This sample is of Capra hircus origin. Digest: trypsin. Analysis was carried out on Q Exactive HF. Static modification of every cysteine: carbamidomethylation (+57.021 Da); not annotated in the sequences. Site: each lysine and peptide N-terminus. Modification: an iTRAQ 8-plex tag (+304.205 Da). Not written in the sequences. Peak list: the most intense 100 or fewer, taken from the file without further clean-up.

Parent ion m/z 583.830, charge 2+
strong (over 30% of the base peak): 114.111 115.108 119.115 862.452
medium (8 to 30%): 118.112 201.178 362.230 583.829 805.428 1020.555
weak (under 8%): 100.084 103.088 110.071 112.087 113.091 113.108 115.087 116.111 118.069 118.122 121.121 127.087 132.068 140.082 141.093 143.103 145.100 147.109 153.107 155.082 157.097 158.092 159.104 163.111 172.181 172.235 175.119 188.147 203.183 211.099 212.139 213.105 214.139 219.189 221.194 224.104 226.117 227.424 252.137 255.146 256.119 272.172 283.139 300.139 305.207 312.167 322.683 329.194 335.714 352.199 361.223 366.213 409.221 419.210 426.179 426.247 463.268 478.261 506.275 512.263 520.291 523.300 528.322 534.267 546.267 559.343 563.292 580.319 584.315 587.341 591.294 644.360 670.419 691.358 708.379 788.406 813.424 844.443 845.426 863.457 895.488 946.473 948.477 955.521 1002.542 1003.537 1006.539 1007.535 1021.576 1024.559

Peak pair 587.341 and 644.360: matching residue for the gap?
Measured gap 57.019 versus residue mass 57.021: a match to glycine (G).

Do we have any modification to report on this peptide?
None.

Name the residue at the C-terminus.
Arginine, symbol R.

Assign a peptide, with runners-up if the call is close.
GPQGPPGPR
Estimated confidence: 99%

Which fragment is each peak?
175.119 -> y1 +R, 272.172 -> y2 +P, 329.194 -> y3 +G, 426.247 -> y4 +P, 523.300 -> y5 +P, 580.319 -> y6 +G, 708.379 -> y7 +Q, 805.428 -> y8 +P, 362.230 -> b1 +G, 587.341 -> b3 +PQ, 644.360 -> b4 +G, 895.488 -> b7 +PPG, 158.092 -> y1-17, 255.146 -> y2-17, 312.167 -> y3-17, 409.221 -> y4-17, 506.275 -> y5-17, 563.292 -> y6-17, 691.358 -> y7-17, 788.406 -> y8-17, 559.343 -> a3, 583.829 -> parent^2+, 283.139 -> internal-PQG, 534.267 -> internal-PQGPPG, 112.087 -> imm. R-17, 113.108 -> reporter ion, 114.111 -> reporter ion, 115.108 -> reporter ion, 116.111 -> reporter ion, 118.112 -> reporter ion, 118.122 -> reporter ion, 119.115 -> reporter ion, 121.121 -> reporter ion

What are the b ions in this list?
b1, b3, b4 and b7.

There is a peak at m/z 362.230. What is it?
m/z 362.230 is labelled b1, which refers to the first residue (G), charge 1+.